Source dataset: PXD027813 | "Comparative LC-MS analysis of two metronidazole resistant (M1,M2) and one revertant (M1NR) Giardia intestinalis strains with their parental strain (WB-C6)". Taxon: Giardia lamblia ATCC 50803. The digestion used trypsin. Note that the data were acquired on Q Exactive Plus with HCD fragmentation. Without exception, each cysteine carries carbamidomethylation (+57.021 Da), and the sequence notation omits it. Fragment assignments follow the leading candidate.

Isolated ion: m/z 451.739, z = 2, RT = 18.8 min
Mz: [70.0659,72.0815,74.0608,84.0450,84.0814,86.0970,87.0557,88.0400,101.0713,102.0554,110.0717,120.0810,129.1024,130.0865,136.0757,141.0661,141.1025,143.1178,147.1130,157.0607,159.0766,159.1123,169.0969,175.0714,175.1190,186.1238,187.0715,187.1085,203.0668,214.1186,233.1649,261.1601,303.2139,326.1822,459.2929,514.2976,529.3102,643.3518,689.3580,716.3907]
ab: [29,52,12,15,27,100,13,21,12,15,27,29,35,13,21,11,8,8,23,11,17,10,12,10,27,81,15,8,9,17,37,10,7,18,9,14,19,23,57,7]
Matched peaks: y(1) +R at 175.1190; y(7) at 689.3580; b(2) +NV at 214.1186; a(1) at 87.0557; a(2) at 186.1238; immonium V at 72.0815; immonium E-H2O at 84.0450; immonium L/I at 86.0970; immonium E at 102.0554
Interpretation: NVGGESAIR, 90%
Modifications: none | Calculated monoisotopic mass: 901.4617 Da | Intensity explained: 42% | Backbone bonds with an ion: 2 of 8 | Organism: Giardia intestinalis | Measured neutral mass: 901.463 Da